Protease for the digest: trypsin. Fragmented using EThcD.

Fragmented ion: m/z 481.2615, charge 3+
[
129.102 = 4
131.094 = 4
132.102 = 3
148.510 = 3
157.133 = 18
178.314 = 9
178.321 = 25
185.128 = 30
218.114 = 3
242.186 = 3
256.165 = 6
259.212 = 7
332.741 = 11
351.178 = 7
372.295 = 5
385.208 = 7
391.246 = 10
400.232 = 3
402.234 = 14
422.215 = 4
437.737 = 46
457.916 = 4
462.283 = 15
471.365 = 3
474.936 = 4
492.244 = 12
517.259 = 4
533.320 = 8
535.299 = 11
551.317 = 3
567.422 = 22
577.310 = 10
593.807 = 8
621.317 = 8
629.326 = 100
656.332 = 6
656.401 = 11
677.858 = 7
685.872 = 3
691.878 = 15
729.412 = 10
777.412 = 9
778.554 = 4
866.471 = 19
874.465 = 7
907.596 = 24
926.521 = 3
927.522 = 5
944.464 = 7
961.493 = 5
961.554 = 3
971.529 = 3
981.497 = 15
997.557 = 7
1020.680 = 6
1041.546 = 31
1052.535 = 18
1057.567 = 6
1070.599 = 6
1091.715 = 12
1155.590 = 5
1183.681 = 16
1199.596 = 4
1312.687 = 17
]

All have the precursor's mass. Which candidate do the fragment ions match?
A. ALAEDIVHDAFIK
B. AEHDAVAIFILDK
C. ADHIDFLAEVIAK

It's A: ALAEDIVHDAFIK.

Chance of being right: 0.95
Fragment annotation:
y(11)²⁺: 629.326
z(9): 1041.546
b(2): 185.128
c(8): 866.471
c(10): 1052.535
a(2): 157.133
c(12): 1312.687
z(4): 462.283
c(9): 981.497
c(4): 402.234
z(3): 391.246
z(5): 577.310
c(7): 729.412
z(11)²⁺: 621.317
y(10)²⁺: 593.807
b(4): 385.208
z(12)²⁺: 677.858
y(9): 1057.567
b(3): 256.165
z(8)+H: 927.522
c(11): 1199.596
z(1): 131.094
y(1)-H2O: 129.102
c(5): 517.259
z(8): 926.521
y(12)²⁺: 685.872
y(2)-H2O: 242.186